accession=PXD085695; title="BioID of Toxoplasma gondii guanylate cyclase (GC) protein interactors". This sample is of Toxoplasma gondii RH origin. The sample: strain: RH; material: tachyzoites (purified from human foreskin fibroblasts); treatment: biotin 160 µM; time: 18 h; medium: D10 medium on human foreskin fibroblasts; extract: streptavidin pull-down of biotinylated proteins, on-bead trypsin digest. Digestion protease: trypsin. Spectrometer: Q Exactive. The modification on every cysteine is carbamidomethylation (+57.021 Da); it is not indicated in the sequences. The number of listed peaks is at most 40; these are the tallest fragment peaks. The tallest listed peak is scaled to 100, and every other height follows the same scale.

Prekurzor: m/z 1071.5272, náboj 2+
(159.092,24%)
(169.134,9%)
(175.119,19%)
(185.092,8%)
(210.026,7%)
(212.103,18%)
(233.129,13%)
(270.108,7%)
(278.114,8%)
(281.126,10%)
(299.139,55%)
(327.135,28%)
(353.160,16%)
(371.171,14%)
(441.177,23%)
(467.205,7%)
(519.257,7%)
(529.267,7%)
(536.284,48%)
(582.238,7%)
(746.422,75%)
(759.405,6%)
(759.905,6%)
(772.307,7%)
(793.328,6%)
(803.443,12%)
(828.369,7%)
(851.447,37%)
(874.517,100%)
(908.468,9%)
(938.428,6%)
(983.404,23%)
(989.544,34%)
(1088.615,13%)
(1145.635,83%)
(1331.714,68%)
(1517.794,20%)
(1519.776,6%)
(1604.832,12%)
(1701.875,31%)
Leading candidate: YYNPSWWGVDKPLPTYR [very strong, 99%]
Molecular formula: C104H140N24O26
Monoisotopic mass: 2141.0371 Da
Precursor error: +1.3 ppm
Explained intensity: 86%
Cleavages seen: 12 of 16
Stretches of unproven order: P12-L13, P14-Y16
Peaks accounted for: imm(W) 159.092 | y1 175.119 | PS internal 185.092 | NP internal 212.103 | YN internal 278.114 | a2 299.139 | b2 327.135 | PSW-H2O internal 353.160 | PSW internal 371.171 | b3 441.177 | y4-NH3 519.257 | y4 536.284 | y6 746.422 | y12++ 759.405 | y12++ isotope 759.905 | b6-H2O 793.328 | y14++ 851.447 | y7 874.517 | y15++ 908.468 | y8 989.544 | y9 1088.615 | y10 1145.635 | y11 1331.714 | y12 1517.794 | y13 1604.832 | y14 1701.875